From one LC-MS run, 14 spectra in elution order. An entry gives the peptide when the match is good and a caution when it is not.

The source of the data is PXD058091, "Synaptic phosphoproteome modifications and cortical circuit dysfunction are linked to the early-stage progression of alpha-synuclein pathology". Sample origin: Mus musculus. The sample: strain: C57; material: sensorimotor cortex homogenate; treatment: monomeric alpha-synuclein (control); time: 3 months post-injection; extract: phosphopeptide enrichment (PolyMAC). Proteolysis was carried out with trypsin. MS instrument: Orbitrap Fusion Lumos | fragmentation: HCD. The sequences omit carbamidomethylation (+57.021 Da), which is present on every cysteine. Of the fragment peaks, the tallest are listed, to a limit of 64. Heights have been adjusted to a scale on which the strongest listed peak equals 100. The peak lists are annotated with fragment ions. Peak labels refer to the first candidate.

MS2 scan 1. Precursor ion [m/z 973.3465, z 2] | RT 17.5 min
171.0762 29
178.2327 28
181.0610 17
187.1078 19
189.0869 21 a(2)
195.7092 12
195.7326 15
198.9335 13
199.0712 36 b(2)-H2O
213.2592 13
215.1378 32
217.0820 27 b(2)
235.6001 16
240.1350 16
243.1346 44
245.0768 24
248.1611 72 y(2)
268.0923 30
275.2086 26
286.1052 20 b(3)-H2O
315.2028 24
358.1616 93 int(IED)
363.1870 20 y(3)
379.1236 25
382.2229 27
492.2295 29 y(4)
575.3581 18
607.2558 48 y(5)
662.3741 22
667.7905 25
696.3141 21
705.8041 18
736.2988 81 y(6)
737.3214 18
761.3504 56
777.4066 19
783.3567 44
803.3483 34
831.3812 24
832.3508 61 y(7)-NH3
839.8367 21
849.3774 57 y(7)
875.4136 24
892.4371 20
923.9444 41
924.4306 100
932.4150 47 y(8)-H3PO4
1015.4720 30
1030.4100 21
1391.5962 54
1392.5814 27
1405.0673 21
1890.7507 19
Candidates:
  ESSES(+79.97)TNTT(+79.97)IEDEDTK [0.35]
  ESS(+79.97)ESTNTT(+79.97)IEDEDTK [0.15]
  ESSEST(+79.97)NTT(+79.97)IEDEDTK [0.15]
  ESSES(+79.97)T(+79.97)NTTIEDEDTK [0.05]
Observed mass: 1944.678 Da

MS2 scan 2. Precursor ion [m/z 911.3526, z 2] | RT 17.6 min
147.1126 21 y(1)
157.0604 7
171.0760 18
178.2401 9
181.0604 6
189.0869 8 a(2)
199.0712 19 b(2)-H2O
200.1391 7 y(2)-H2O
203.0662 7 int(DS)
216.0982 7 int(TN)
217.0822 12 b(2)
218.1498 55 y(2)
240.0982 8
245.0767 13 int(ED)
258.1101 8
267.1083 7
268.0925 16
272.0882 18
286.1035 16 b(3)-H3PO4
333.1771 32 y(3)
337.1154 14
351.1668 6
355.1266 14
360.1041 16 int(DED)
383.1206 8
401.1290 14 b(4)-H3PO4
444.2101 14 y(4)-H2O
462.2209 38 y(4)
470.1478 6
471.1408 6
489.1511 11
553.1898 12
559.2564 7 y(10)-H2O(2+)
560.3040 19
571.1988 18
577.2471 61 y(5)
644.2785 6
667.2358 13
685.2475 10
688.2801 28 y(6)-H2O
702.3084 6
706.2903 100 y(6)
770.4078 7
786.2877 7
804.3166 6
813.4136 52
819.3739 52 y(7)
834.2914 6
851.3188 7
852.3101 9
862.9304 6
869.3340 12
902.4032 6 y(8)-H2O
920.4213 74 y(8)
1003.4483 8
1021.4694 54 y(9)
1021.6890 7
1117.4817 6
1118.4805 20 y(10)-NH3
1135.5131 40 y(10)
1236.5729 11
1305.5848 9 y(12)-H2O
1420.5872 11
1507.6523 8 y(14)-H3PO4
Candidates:
  ESS(+79.97)DSTNTTIEDEDAK [0.70]
  ESSDS(+79.97)TNTTIEDEDAK [0.20]
  ES(+79.97)SDSTNTTIEDEDAK [0.05]
Protein match: Calcium/calmodulin-dependent protein kinase type II subunit beta (Camk2b, P28652)
Observed mass: 1820.691 Da

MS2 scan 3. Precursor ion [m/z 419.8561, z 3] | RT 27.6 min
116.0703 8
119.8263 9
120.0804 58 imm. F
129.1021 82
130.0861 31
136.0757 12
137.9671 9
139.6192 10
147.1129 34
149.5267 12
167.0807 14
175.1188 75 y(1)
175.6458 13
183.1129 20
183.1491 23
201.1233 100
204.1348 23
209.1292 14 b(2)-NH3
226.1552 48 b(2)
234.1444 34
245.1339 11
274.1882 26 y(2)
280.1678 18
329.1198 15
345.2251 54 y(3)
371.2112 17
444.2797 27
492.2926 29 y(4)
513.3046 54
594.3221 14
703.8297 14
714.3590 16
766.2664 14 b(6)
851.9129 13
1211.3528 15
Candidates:
  KPS(+79.97)DEEFAVR [0.99]
Calculated monoisotopic mass: 1256.5438 Da
Bonds covered: 5 of 9
Protein match: Rho guanine nucleotide exchange factor 7 (Arhgef7, Q9ES28)
Observed mass: 1256.546 Da
Order not fixed by the main ion series: K1-P2, S3-E6

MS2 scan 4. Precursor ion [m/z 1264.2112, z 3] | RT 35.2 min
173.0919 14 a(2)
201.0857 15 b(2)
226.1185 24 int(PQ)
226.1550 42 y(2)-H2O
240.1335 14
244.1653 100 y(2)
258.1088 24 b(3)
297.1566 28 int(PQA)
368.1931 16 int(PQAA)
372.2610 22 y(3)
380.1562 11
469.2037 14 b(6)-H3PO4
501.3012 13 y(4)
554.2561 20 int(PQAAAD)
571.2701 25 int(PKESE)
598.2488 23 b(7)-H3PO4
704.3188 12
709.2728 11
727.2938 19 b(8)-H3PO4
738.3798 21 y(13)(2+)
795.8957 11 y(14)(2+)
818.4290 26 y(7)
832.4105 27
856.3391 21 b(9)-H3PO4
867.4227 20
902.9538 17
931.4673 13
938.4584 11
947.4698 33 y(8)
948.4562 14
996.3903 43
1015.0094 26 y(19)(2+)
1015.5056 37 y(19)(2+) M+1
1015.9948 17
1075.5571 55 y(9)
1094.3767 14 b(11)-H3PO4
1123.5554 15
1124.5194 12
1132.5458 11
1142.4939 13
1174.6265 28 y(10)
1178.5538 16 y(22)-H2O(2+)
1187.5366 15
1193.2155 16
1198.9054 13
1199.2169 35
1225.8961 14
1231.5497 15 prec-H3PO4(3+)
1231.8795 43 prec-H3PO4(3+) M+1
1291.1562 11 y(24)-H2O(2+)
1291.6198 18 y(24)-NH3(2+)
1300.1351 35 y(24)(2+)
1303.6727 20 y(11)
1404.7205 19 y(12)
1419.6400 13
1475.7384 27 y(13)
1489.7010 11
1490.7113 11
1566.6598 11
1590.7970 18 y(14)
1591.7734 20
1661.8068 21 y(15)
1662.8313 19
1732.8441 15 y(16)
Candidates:
  AEGAGT(+79.97)EEEGT(+79.97)PKESEPQAAADATEVKESTEEKPK [0.90]
  AEGAGT(+79.97)EEEGTPKES(+79.97)EPQAAADATEVKESTEEKPK [0.05]
Calculated monoisotopic mass: 3789.6031 Da
Bonds covered: 17 of 34
Protein match: Brain acid soluble protein 1 (Basp1, Q91XV3)
Observed mass: 3789.612 Da
Order not fixed by the main ion series: A1-E2, A4-T11, P12-E16, P17-A19, S29-E31, P34-K35

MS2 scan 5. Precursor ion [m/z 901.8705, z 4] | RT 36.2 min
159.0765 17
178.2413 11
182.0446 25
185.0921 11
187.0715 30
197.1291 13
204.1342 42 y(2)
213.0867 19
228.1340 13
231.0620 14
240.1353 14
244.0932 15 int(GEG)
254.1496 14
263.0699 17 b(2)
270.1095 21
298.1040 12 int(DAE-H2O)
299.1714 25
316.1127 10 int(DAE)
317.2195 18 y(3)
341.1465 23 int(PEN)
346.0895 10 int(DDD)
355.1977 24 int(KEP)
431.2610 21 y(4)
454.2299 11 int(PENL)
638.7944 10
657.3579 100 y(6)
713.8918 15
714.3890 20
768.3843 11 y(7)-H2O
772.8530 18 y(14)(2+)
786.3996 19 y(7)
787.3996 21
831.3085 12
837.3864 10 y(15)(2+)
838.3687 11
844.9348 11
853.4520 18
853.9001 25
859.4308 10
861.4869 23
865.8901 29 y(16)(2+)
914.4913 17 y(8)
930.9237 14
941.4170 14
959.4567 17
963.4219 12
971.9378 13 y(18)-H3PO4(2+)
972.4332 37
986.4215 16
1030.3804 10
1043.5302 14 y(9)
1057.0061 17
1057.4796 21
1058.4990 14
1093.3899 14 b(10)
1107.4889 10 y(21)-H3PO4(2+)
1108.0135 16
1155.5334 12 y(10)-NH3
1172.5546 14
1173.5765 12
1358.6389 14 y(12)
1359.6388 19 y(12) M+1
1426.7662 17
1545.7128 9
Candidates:
  DM(+15.99)KGGQDDDDAETGLT(+79.97)EGEGEGEEEKEPENLGK [0.65]
  DM(+15.99)KGGQDDDDAET(+79.97)GLTEGEGEGEEEKEPENLGK [0.25]
Observed mass: 3603.453 Da

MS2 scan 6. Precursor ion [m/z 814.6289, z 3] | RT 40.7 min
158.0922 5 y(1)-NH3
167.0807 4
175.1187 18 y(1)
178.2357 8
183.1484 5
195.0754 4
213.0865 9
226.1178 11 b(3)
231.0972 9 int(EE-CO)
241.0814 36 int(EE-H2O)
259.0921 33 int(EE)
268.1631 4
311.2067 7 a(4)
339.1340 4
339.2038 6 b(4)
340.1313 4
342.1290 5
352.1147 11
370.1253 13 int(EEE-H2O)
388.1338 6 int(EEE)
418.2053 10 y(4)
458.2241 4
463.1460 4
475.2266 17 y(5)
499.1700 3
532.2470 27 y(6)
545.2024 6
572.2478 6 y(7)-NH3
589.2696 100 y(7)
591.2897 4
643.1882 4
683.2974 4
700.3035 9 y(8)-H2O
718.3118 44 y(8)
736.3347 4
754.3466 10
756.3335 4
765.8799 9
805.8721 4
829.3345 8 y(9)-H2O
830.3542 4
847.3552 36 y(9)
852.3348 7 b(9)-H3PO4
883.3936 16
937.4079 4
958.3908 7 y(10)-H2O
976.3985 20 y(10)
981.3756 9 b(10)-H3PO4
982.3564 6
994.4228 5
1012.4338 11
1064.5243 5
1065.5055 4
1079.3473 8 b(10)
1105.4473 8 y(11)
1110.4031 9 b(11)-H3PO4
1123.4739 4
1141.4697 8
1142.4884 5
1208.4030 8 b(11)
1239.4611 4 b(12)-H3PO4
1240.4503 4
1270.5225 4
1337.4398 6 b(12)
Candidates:
  AGPLGGS(+79.97)S(+79.97)YEEEEEEEGGGGGER [0.80]
  AGPLGGS(+79.97)SY(+79.97)EEEEEEEGGGGGER [0.10]
  AGPLGGSS(+79.97)Y(+79.97)EEEEEEEGGGGGER [0.05]
Protein match: Nectin-1 (Nectin1, Q9JKF6)
Observed mass: 2440.865 Da

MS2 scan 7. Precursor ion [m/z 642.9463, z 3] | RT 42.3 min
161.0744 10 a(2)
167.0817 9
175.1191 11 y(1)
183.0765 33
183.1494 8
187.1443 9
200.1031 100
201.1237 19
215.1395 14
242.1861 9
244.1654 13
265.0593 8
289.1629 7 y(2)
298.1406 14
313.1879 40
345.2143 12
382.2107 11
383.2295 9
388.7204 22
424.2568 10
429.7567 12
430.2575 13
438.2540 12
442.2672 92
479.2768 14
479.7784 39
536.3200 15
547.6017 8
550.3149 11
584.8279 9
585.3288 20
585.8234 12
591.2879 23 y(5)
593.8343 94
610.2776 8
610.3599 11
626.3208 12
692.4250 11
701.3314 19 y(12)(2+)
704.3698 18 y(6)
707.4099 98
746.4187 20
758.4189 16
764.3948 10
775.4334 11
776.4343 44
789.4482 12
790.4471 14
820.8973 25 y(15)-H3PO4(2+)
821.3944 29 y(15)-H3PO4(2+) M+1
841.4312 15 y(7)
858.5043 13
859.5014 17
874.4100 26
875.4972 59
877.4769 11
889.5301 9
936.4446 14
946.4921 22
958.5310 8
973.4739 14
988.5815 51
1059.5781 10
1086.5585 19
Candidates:
  GMGS(+79.97)LDAMDKHLSSQNR [0.90]
Calculated monoisotopic mass: 1925.8125 Da
Bonds covered: 6 of 16
Protein match: Inosine-5'-monophosphate dehydrogenase 2 (Impdh2, P24547)
Observed mass: 1925.817 Da
Order not fixed by the main ion series: G1-L5, D6-K10, S13-Q15

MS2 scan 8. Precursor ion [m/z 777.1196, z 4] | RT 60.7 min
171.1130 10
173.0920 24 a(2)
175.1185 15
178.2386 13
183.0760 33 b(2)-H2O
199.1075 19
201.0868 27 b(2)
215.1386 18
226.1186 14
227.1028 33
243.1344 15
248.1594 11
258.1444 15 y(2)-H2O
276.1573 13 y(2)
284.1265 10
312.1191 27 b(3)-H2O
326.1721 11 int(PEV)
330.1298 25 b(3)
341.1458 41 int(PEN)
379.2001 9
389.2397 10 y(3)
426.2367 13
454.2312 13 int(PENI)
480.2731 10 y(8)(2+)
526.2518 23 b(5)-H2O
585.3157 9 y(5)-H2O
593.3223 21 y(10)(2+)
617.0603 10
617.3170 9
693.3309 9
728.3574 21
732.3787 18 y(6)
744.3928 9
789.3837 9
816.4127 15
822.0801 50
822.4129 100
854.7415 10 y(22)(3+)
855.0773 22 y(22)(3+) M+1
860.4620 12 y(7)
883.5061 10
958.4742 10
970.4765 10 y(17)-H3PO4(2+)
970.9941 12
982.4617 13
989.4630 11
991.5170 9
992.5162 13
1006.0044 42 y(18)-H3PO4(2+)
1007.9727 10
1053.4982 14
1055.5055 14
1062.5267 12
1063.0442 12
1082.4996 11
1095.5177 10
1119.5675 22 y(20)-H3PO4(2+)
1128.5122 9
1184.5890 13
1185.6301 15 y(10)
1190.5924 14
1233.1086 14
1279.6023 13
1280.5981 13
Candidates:
  EAELTPENIAAAREES(+79.97)EPEVKEDVIEK [0.98]
Calculated monoisotopic mass: 3104.4439 Da
Bonds covered: 9 of 26
Protein match: Microtubule-associated protein 1A (Map1a, Q9QYR6)
Observed mass: 3104.449 Da
Order not fixed by the main ion series: E1-A2, L4-T5, P6-E17, P18-E19, E22-V24, E26-K27

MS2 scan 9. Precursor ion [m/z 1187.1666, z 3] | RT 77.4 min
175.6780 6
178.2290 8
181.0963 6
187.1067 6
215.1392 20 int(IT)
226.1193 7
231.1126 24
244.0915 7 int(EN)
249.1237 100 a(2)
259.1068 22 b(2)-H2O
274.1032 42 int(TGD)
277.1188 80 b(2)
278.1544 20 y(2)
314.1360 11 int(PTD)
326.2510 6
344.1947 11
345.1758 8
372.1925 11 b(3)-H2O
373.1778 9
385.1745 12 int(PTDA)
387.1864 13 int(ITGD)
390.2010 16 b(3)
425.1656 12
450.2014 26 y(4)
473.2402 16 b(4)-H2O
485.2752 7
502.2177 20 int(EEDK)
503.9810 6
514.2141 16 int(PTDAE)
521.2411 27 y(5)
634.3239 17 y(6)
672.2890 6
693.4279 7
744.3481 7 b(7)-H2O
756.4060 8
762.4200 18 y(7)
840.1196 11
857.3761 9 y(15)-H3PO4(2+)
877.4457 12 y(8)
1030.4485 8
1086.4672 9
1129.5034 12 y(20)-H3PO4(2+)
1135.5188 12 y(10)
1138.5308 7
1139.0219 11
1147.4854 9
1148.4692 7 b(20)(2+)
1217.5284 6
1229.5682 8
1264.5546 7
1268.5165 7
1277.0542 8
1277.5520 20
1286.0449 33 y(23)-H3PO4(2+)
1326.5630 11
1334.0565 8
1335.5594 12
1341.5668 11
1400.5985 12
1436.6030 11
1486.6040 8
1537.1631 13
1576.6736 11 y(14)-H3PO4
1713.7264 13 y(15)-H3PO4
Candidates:
  EFITGDVEPTDAESAWHS(+79.97)ENEEEDKLAGDMK [0.90]
Calculated monoisotopic mass: 3558.4658 Da
Bonds covered: 10 of 30
Protein match: Nucleosome assembly protein 1-like 4 (Nap1l4, Q78ZA7)
Observed mass: 3558.478 Da
Order not fixed by the main ion series: E1-F2, T4-N20, G28-D29, M30-K31

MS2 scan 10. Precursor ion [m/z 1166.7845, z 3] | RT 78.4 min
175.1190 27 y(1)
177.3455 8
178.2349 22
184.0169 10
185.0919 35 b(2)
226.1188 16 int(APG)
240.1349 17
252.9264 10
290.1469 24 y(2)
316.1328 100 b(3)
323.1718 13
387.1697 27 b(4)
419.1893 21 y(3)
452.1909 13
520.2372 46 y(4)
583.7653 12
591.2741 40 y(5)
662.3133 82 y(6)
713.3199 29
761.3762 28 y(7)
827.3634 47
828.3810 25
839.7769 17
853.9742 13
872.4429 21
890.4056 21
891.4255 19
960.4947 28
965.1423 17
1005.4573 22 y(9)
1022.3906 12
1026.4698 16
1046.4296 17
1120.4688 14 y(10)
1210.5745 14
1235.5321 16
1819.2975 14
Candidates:
  (+42.01)-AAMAPGGGGS(+79.97)GSGVNPFLSDS(+79.97)DEDDDEVAATEDR [0.15]
  (+42.01)-AAMAPGGGGS(+79.97)GSGVNPFLS(+79.97)DSDEDDDEVAATEDR [0.15]
  (+42.01)-AAMAPGGGGSGS(+79.97)GVNPFLSDS(+79.97)DEDDDEVAATEDR [0.15]
  (+42.01)-AAMAPGGGGSGS(+79.97)GVNPFLS(+79.97)DSDEDDDEVAATEDR [0.15]
Observed mass: 3497.332 Da

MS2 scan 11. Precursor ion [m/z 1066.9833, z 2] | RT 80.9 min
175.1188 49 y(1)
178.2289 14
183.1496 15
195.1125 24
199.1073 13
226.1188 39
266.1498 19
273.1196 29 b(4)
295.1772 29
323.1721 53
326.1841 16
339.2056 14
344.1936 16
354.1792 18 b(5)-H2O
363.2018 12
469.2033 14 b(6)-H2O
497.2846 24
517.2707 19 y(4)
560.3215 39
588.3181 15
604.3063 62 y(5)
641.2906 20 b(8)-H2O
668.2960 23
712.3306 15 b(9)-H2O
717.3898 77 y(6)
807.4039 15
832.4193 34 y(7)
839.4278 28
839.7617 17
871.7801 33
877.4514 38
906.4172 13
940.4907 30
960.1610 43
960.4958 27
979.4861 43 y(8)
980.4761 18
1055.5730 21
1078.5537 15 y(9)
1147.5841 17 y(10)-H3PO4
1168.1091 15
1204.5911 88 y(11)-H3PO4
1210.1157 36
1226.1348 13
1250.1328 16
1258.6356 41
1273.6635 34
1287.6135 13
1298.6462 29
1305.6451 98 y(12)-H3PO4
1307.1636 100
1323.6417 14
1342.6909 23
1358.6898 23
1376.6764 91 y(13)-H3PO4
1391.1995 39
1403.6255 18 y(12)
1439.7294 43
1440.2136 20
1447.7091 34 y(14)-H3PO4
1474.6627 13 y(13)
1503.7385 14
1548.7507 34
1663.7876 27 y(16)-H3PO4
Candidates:
  GTGGVDTAATGS(+79.97)VFDISNLDR [0.98]
Calculated monoisotopic mass: 2131.9423 Da
Bonds covered: 10 of 20
Protein match: Creatine kinase U-type, mitochondrial (Ckmt1, P30275)
Observed mass: 2131.952 Da
Order not fixed by the main ion series: G1-G4, V5-A8, T10-S12, N18-D20

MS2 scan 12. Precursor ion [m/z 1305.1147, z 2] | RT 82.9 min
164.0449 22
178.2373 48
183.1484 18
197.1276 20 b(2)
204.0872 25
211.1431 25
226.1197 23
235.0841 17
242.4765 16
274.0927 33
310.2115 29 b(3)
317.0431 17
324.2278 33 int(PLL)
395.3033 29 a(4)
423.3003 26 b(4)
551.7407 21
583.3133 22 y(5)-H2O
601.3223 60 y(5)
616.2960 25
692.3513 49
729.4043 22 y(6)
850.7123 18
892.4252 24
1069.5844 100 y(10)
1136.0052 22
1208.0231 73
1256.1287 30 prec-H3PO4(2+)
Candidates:
  VPLLFSDEEDS(+79.97)EVPSGVKPEDLK [0.60]
  VPLLFS(+79.97)DEEDSEVPSGVKPEDLK [0.30]
Protein match: WASH complex subunit 2 (Washc2, Q6PGL7)
Observed mass: 2608.215 Da

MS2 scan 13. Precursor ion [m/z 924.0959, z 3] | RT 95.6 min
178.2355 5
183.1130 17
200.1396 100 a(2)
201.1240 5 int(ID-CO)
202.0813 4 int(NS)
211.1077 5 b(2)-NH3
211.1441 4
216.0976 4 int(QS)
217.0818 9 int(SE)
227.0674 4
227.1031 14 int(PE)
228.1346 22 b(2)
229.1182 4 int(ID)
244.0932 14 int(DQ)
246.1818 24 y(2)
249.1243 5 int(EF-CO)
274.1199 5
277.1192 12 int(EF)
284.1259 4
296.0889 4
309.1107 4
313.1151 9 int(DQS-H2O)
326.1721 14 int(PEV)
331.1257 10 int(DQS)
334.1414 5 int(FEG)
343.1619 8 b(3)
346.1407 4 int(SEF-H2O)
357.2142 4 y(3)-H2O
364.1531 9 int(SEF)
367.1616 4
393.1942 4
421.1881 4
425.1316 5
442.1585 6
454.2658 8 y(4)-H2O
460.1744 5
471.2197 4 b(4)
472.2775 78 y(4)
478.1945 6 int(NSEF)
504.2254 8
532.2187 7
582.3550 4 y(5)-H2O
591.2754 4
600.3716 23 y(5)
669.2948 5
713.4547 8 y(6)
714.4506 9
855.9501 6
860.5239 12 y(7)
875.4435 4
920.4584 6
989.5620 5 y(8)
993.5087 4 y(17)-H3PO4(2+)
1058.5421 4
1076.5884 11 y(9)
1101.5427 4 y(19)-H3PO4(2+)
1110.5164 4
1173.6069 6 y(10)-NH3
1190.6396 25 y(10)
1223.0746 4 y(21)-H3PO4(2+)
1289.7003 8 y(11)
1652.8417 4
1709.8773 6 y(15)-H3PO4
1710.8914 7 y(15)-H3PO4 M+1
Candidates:
  NIDQSEFEGFS(+79.97)FVNSEFLKPEVK [0.90]
  NIDQS(+79.97)EFEGFSFVNSEFLKPEVK [0.10]
Calculated monoisotopic mass: 2769.2575 Da
Bonds covered: 12 of 22
Protein match: Isoform Beta-II of Protein kinase C beta type (Prkcb, P68404-2)
Observed mass: 2769.266 Da
Order not fixed by the main ion series: N1-I2, S5-F12, P20-E21, V22-K23

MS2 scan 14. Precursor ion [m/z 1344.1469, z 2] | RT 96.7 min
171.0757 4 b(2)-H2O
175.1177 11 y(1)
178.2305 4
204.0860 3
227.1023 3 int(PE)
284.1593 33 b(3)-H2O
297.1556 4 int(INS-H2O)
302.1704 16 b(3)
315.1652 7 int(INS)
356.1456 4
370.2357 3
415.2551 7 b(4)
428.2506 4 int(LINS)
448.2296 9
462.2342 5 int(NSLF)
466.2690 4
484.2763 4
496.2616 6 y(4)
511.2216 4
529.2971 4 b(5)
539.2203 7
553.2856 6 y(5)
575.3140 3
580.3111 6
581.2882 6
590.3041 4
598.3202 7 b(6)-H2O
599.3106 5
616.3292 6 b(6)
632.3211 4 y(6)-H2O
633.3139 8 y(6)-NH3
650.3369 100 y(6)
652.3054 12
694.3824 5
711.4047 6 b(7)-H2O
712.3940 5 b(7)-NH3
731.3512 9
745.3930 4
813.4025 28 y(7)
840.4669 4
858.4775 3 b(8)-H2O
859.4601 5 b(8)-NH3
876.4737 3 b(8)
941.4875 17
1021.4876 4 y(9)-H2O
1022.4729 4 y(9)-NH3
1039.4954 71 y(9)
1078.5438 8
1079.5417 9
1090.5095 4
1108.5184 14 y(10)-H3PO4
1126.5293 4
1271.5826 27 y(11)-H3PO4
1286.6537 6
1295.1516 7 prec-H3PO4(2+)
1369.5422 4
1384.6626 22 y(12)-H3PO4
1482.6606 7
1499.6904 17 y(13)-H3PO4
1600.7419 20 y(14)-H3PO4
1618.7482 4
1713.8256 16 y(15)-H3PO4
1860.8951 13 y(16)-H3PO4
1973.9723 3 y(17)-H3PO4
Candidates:
  STLINSLFLTDLYS(+79.97)PEYPGPSHR [0.99]
Calculated monoisotopic mass: 2686.2680 Da
Bonds covered: 11 of 22
Protein match: Septin-7 (Septin7, O55131)
Observed mass: 2686.279 Da
Order not fixed by the main ion series: S1-L3, L7-F8, L9-S14, P15-E16, P20-H22